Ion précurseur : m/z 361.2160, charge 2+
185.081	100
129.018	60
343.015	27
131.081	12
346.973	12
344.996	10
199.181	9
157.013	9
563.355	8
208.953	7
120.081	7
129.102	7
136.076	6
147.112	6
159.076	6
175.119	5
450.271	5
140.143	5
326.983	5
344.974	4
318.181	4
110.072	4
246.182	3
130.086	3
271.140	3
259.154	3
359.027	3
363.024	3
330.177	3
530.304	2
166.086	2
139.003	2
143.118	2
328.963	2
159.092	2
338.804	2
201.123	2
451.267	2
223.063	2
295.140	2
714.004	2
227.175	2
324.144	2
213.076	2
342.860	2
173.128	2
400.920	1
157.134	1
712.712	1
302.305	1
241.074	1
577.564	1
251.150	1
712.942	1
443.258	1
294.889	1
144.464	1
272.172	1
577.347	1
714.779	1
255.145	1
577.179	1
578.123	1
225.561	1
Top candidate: SALGFVK (90%)
Mods: none
Theoretical neutral mass: 720.4170 Da
Precursor error: +0.6 ppm
Explained intensity: 14%
Bonds covered: 4 of 6
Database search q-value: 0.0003
Order not shown by the fragments: S1-A2, G4-F5
Peak labels:
immonium F: 120.08
y1-H2O: 129.10
y1-NH3: 130.09
a2: 131.08
y1: 147.11
b2: 159.08
y2: 246.18
y4: 450.27
y5: 563.36

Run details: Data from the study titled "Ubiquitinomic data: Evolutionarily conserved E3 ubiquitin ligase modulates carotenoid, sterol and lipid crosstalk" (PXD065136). Species sampled: Phaffia rhodozyma. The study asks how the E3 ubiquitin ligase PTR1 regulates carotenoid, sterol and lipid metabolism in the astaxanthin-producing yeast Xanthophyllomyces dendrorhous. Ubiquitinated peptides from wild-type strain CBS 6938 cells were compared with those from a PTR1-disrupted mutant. The sample: strain: CBS 6938; material: cells; time: 12 h culture; extract: K-ε-GG ubiquitin remnant peptide enrichment. Digestion enzyme: trypsin. The instrument in this experiment was Q Exactive HF-X; ions were fragmented by HCD.